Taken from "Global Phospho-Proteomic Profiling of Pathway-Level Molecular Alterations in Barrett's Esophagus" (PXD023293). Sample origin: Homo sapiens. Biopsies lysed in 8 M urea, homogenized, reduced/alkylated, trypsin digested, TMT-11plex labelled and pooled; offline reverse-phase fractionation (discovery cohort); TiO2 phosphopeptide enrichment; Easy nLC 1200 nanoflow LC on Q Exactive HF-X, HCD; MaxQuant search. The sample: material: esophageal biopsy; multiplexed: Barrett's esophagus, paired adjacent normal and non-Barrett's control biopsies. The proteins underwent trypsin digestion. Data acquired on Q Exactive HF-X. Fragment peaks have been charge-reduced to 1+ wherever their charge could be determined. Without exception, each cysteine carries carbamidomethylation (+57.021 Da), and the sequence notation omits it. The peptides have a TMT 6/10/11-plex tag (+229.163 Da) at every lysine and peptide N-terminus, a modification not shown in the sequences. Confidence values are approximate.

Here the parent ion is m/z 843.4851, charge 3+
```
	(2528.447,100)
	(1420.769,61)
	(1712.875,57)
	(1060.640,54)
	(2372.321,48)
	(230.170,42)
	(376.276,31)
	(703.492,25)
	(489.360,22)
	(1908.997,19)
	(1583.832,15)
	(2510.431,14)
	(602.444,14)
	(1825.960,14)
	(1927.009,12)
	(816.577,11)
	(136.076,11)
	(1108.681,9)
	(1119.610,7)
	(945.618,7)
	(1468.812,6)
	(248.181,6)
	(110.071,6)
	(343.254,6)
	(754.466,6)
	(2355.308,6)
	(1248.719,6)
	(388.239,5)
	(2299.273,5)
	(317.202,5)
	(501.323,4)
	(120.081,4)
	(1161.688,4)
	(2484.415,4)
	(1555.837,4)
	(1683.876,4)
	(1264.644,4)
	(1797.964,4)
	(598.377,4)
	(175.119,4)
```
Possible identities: {"SAIKSDTSGDYEITLLK": "99%"}
Formula: C104[13C]12H193N22[15N]3O36
Theoretical neutral mass: 2527.4354 Da
Precursor error: -0.8 ppm
Intensity explained: 81%
Bond coverage: 14 of 16
Taxon: Homo sapiens
Neutral mass: 2527.433 Da
Residues the ladder does not order: K4-S5, G9-D10
Peaks accounted for: 136.08 imm Y | 230.17 intact tag | 317.20 b1 | 376.28 y1 | 388.24 b2 | 489.36 y2 | 501.32 b3 | 602.44 y3 | 703.49 y4 | 816.58 y5 | 945.62 b5 | 1060.64 b6 | 1108.68 y7 | 1161.69 b7 | 1248.72 b8 | 1420.77 b10 | 1468.81 y11 | 1555.84 a11 | 1583.83 b11 | 1712.88 b12 | 1797.96 a13 | 1825.96 b13 | 1909.00 b14-H2O | 1927.01 b14 | 2528.45 parent